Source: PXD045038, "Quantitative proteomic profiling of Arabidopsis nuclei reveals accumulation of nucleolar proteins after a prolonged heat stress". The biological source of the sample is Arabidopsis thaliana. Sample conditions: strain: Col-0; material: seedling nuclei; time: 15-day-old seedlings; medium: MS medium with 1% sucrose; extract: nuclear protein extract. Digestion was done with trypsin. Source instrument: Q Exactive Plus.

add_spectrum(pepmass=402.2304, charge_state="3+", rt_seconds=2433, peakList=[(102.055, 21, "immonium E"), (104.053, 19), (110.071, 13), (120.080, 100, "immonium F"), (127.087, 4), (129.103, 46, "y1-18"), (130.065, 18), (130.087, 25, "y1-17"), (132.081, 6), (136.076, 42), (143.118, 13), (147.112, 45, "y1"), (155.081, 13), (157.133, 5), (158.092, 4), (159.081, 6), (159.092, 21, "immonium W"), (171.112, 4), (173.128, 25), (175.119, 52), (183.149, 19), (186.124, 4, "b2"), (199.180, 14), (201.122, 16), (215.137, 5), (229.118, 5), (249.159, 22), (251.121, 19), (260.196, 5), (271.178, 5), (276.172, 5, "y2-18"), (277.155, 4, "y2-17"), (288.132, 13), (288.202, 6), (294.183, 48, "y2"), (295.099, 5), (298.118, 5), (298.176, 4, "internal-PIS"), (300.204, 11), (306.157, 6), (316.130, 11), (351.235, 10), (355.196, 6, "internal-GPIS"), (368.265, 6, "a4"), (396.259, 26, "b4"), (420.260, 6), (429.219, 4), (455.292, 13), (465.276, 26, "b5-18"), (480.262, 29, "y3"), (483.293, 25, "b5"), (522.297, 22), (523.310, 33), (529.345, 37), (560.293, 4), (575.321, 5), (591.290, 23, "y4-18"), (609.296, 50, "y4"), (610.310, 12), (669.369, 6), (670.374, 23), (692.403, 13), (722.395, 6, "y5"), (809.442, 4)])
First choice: KGPISIEWFK
Match confidence: 99%
Mods: none; Calculated monoisotopic mass: 1203.6652 Da; Cleavages seen: 7 of 9; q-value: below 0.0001